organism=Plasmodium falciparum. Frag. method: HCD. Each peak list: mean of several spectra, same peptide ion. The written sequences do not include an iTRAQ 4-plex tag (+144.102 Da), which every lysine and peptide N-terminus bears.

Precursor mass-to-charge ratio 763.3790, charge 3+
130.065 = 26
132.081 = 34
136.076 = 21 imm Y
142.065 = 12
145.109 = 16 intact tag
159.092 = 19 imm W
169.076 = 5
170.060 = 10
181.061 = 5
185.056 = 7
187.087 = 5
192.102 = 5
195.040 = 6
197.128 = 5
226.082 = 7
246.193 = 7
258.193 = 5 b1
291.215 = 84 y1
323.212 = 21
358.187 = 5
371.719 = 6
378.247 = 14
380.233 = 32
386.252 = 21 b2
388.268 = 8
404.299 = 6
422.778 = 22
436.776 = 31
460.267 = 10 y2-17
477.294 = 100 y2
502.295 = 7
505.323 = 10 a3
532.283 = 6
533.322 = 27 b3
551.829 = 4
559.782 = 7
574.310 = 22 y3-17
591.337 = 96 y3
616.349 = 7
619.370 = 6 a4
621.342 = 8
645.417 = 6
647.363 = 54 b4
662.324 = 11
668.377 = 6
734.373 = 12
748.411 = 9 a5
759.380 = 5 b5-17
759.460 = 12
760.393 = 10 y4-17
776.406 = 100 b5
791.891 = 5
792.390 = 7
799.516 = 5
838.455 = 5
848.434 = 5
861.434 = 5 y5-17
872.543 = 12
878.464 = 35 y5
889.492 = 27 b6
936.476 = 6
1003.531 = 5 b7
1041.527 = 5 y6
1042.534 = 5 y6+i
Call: IQFNEINDEYTWNWK
Match confidence: 99%
Other candidates: none found
Elemental formula: C101[13C]6H150N24[15N]2O30
Cleavages seen: 12 of 14